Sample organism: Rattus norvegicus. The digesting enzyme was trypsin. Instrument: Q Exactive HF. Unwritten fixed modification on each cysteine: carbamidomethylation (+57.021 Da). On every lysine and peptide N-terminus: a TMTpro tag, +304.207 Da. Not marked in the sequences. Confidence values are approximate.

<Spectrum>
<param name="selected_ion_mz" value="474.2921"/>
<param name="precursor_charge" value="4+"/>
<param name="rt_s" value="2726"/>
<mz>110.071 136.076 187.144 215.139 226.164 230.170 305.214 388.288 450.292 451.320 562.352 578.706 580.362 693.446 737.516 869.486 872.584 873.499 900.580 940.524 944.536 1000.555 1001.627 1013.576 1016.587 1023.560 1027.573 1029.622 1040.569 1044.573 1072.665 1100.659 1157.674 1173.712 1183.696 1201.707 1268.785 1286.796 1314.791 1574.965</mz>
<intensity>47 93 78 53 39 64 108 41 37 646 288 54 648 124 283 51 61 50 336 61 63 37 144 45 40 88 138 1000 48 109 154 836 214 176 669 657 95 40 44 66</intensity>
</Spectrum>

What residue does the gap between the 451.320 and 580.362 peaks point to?
Observed difference: 129.042. Matching residue: glutamate (E). Residue mass: 129.043.

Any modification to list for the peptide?
No, none to report.

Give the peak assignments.
451.320 → y1 +K
226.164 → y1^2+
580.362 → y2 +E
693.446 → y3 +L
737.516 → b1 +K
900.580 → b2 +Y
1029.622 → b3 +E
1100.659 → b4 +A
1201.707 → b5 +T
1314.791 → b6 +L
562.352 → y2-18
1183.696 → b5-18
872.584 → a2
1001.627 → a3
1072.665 → a4
1173.712 → a5
1286.796 → a6
187.144 → internal TL-28
215.139 → internal TL
136.076 → imm. Y
305.214 → tag ion

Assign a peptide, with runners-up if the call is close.
KYEATLEK (confidence 99%)

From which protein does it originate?
Albumin (Alb, P02770), residues 376 to 383.

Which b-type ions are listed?
b1, b2, b3, b4, b5 and b6.

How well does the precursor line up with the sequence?
Theory gives m/z 474.2921; the error is then 0.0 ppm.